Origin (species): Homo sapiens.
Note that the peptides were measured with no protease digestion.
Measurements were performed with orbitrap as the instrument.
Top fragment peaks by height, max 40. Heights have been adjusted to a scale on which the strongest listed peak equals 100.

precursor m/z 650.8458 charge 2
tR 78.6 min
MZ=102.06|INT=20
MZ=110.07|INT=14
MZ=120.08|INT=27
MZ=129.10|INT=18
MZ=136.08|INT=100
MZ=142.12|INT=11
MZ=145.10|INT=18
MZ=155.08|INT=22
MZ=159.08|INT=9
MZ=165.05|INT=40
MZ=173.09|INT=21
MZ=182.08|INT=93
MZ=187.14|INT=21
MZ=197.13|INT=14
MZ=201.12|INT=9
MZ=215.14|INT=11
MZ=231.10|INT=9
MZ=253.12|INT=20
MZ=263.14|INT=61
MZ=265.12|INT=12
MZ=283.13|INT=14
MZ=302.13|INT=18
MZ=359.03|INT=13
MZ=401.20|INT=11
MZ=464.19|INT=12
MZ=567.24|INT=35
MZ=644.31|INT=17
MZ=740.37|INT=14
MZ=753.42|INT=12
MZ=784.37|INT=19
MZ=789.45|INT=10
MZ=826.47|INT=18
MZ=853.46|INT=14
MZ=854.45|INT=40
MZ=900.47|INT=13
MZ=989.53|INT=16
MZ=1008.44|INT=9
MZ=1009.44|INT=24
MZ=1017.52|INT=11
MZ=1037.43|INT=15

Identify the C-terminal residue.
Tyrosine (Y)

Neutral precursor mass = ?
1299.677 Da, calculated as (m/z − 1.00728) × 2.

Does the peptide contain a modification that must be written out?
None to report.

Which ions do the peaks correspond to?
102.06: Imm-E, 120.08: Imm-F, 136.08: Imm-Y, 145.10: a2, 155.08: b2-H2O, 159.08: internal-SA, 173.09: b2, 182.08: y1, 231.10: internal-TE, 253.12: y2, 302.13: b3, 401.20: b4, 753.42: y7, 789.45: b7, 900.47: y8

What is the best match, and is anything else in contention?
ATEVFKIATSAY (99%)

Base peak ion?
You are looking at Imm-Y at m/z 136.08, which corresponds to the immonium ion of tyrosine.

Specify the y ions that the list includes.
y1, y2, y7 and y8.

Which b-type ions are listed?
b2, b3, b4 and b7.

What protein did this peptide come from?
NEDD8-activating enzyme E1 catalytic subunit (UBA3, Q8TBC4), residues 325 to 336.